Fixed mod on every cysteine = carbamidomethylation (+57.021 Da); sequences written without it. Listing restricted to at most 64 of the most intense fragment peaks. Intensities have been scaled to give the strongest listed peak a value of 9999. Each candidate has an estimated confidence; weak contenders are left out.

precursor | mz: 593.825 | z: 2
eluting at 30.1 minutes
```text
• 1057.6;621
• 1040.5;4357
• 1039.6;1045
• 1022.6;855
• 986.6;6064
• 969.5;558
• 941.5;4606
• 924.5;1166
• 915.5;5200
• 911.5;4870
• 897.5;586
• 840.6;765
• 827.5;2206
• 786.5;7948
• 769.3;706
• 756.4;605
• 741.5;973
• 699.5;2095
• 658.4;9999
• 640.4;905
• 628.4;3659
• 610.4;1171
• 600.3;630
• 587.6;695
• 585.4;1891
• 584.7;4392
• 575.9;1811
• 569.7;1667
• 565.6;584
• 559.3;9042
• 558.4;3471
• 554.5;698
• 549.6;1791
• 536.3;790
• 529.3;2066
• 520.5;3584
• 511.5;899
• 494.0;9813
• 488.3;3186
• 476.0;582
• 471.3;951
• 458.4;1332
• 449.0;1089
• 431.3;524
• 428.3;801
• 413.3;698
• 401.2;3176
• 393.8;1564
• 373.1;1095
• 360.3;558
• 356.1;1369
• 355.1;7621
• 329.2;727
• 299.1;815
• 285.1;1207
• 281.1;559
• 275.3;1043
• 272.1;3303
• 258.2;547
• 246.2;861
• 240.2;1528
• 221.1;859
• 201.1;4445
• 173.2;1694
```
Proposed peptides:
* AEAEKVAGANVK - very strong
PTMs: none; Chemical formula: C50H87N15O18; Protein's organism: Pogona vitticeps
Ions assigned: a2 at 173.2, b2 at 201.1, y2 at 246.2, b3 at 272.1, y3 at 360.3, a4 at 373.1, y8++ at 393.8, b4 at 401.2, y4-H2O at 413.3, y4 at 431.3, y9++ at 458.4, y5-NH3 or b10++ at 471.3, y5 at 488.3, y10++ at 494.0, b5 at 529.3, y11++ at 558.4, y6 at 559.3, parent-H2O++ at 584.7, a6 at 600.3, b6-H2O at 610.4, b6 at 628.4, y7-H2O at 640.4, y7 at 658.4, b7 at 699.5, b8 at 756.4, y8 at 786.5, b9 at 827.5, y9-H2O at 897.5, y9 at 915.5, b10-NH3 at 924.5, b10 at 941.5, y10-NH3 at 969.5, y10 at 986.6, b11-H2O at 1022.6, b11 at 1040.5

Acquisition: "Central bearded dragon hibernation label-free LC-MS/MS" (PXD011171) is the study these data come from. The sample was sourced from Pogona vitticeps. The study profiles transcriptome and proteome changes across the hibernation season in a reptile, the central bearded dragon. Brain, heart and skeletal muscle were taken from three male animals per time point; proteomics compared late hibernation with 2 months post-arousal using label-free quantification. Protein digestion was performed with trypsin. These spectra were measured on Orbitrap Fusion Lumos. MS2 resolution: low (0.5 m/z tolerance).